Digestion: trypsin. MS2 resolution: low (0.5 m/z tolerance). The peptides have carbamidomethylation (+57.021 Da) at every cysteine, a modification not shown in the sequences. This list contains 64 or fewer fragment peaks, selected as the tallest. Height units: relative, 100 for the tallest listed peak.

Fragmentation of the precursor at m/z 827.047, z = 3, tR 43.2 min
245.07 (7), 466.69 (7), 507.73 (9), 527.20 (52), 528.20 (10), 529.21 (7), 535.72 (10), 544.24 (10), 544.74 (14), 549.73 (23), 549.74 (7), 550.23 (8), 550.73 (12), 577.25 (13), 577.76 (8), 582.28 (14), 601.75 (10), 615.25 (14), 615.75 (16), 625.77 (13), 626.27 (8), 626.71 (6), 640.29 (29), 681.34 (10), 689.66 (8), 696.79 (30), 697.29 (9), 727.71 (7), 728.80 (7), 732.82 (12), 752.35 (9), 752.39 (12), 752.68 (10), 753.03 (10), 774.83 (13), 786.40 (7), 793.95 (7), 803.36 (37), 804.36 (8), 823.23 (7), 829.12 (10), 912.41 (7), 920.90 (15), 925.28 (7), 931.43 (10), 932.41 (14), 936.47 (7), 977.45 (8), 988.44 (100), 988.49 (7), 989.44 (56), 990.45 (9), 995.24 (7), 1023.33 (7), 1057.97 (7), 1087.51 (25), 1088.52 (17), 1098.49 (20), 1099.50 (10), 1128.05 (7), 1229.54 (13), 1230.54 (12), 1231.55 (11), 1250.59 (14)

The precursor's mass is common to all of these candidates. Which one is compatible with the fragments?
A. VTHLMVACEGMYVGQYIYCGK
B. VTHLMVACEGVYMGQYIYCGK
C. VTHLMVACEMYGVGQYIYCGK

Option A. Totals of matched b and y ions: 22 for A, 15 for B and 16 for C.

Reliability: 99%
Marked peaks:
mz,ion
988.44,y8
527.20,y4
803.36,y6
696.79,b12²⁺
640.29,y5
1087.51,y9
549.73,b10²⁺
1098.49,b10
1088.52,y9 iso1
615.75,b11²⁺
920.90,b16²⁺
582.28,b5
1250.59,y10
625.77,y10²⁺
774.83,b14²⁺
1229.54,b11
1230.54,b11 iso1
752.39,b7
544.24,y9²⁺
528.20,y4 iso1
681.34,b6
931.43,y7
1099.50,b10 iso1
804.36,y6 iso1
977.45,b17²⁺
912.41,b8
786.40,y6-NH3